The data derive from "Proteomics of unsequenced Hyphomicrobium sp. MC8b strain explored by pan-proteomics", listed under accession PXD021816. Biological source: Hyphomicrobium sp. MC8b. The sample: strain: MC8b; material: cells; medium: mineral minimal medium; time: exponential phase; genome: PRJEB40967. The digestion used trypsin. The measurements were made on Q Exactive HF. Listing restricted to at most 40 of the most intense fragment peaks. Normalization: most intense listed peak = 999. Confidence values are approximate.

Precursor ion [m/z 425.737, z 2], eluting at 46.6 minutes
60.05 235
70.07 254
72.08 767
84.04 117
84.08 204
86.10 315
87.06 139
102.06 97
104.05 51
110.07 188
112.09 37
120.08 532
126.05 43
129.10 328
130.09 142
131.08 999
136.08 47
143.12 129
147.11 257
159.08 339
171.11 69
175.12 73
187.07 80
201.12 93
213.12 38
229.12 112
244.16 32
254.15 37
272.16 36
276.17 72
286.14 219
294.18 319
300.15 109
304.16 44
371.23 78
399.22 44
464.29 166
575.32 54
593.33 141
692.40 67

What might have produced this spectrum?
- SAVEGLFK 99%

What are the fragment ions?
60.05 a1 | 72.08 imm(V) | 84.04 imm(E-H2O) | 84.08 imm(K-NH3) | 86.10 imm(L/I) | 102.06 imm(E) | 120.08 imm(F) | 129.10 y1-H2O | 130.09 y1-NH3 | 131.08 a2 | 143.12 int(AV-CO) | 147.11 y1 | 159.08 b2 | 171.11 int(AV) | 187.07 int(EG) | 201.12 int(VE-CO) | 229.12 int(VE) | 276.17 y2-H2O | 286.14 int(VEG) | 294.18 y2 | 300.15 int(AVE) | 464.29 y4 | 575.32 y5-H2O | 593.33 y5 | 692.40 y6

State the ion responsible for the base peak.
m/z 131.08 is assigned as a2, that is, the first 2 residues (SA), charge 1+, minus CO.

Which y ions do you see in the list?
y1, y2, y4, y5 and y6.